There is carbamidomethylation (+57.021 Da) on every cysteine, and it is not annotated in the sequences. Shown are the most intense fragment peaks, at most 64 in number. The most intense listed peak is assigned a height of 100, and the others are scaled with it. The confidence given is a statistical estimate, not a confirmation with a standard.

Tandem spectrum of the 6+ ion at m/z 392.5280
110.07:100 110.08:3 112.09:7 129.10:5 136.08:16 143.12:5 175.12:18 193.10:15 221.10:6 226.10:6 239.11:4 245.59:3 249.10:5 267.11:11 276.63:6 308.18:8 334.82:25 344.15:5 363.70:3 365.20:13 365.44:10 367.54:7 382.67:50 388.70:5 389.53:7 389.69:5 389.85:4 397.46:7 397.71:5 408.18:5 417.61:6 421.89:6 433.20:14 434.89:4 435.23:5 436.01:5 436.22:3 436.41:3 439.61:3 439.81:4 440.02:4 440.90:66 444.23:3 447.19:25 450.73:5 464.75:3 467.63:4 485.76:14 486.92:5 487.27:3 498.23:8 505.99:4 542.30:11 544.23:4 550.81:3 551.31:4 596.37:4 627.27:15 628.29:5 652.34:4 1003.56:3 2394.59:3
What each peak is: y1 at 175.12; y4^2 at 308.18; y8^2 at 550.81; y8^3 at 367.54; y9^3 at 421.89; y10^3 at 440.90; y15^3 at 652.34; b2 at 267.11; b4^2 at 276.63; b6^2 at 382.67; b7^2 at 447.19; b8^3 at 344.15; b9^2 at 544.23; b15^3 at 628.29; y5-H2O^2 at 363.70; y7-NH3^2 at 485.76; y8-NH3^2 at 542.30; b2-H2O at 249.10; a2 at 239.11; p-H2O^6 at 389.53; p-NH3^6 at 389.69; int ERPD at 498.23; immonium H at 110.07; immonium R-NH3 at 112.09; immonium Y at 136.08; p-NH3^6 M+1 at 389.85
Potential peptides:
1. HEERPDEHGYISREFHRR - 0.99
Mods: none; Molecular formula: C100H148N36O31; Error: +5.6 ppm; Neutral mass: 2349.124 Da; Stretches of unproven order: H1-E2, P5-D6, I11-E14, H16-R17

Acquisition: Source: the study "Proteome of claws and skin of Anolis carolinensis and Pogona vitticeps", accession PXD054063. Species listed for the study: Anolis carolinensis and Pogona vitticeps. Sample details: material: back skin. Peptides were generated by digestion with trypsin. Measured on Orbitrap Exploris 480 (HCD).